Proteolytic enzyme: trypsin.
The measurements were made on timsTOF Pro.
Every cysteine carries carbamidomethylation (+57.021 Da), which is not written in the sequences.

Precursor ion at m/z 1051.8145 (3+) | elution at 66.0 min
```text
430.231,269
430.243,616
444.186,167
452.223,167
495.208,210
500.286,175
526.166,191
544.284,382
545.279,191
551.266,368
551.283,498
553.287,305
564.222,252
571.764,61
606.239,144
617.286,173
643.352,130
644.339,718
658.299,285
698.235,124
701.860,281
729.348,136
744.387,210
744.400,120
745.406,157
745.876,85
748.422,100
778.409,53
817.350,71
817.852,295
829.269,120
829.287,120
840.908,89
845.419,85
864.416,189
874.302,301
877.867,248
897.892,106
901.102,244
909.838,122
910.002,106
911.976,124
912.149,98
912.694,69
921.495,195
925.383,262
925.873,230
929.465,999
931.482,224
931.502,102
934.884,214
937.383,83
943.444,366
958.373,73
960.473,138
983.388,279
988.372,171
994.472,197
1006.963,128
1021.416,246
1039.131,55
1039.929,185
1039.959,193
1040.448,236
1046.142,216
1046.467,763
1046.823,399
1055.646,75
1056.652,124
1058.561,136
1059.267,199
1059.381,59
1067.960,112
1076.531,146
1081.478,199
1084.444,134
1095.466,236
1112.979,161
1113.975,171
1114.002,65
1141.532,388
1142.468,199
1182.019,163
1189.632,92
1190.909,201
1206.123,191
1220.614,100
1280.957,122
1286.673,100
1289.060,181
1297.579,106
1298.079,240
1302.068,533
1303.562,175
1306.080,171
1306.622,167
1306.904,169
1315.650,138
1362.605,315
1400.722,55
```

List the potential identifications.
1. VHTNVPQSMFSYDCSNPLFGQTVNPWK (very high, 99%)

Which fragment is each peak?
[(430.243, "y3+"), (444.186, "internal PQSM"), (452.223, "b4+"), (544.284, "y4+"), (551.283, "b5+"), (643.352, "y5+"), (644.339, "internal PLFGQT"), (744.387, "y13++"), (744.400, "y6+"), (845.419, "b8-H2O+"), (925.383, "b16-H2O++"), (925.873, "b16-NH3++"), (929.465, "y8+"), (994.472, "b9+"), (1006.963, "y17++"), (1046.142, "precursor-NH3+++"), (1076.531, "y9+"), (1112.979, "b19++"), (1141.532, "b10+"), (1189.632, "y10+"), (1286.673, "y11+"), (1302.068, "y22++"), (1362.605, "b24++"), (1400.722, "y12+")]

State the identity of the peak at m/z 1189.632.
m/z 1189.632 = y10+; the last 10 residues (LFGQTVNPWK), charge 1+.

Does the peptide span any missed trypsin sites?
The peptide contains none.